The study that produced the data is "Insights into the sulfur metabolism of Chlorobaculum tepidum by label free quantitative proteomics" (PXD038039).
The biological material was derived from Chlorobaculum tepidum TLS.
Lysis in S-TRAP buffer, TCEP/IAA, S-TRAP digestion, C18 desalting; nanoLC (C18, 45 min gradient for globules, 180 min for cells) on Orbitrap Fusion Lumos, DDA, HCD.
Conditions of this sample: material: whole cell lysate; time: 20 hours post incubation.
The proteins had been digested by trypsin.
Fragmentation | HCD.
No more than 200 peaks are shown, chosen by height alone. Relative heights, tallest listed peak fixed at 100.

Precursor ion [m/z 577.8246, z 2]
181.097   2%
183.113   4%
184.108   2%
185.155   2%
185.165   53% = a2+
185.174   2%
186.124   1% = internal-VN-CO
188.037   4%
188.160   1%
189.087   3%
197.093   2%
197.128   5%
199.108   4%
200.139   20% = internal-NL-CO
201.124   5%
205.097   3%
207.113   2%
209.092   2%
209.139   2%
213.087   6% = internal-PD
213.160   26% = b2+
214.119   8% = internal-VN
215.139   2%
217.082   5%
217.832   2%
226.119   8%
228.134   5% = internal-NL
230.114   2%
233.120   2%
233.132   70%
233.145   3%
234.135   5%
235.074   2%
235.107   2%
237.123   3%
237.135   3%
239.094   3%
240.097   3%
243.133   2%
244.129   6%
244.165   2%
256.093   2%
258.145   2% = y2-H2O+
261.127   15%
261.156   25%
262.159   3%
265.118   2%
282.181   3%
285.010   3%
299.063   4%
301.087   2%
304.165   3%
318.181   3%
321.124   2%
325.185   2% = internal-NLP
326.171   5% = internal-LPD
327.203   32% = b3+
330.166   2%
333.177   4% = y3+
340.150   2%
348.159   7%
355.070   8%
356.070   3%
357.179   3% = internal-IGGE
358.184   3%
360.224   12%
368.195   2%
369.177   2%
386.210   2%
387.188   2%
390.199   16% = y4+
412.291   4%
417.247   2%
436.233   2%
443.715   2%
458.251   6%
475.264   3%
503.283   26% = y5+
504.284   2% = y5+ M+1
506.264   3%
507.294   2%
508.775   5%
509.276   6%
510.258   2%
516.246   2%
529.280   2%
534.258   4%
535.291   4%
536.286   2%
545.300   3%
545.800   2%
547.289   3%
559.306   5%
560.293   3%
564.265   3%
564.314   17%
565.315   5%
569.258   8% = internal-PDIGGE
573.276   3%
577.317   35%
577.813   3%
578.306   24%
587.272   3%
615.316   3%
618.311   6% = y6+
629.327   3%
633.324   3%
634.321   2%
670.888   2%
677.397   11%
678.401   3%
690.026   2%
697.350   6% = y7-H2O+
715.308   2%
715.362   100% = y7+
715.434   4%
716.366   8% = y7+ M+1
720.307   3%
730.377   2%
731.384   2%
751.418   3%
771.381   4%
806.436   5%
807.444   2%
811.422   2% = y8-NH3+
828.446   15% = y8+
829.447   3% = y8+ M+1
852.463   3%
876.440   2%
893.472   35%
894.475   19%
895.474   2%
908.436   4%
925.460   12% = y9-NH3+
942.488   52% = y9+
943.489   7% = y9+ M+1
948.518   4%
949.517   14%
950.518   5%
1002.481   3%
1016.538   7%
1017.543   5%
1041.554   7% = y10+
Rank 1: IVNLPDIGGEK
Certainty: confident
Runners-up: -
Modified residues: none
Molecular formula: C51H87N13O17
Backbone bonds with an ion: 8 of 10
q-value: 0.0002
Protein match: Adenine phosphoribosyltransferase (apt, Q8KFM9)
Residues: 149-159
Taxon: Chlorobaculum tepidum
Stretches of unproven order: G9-K11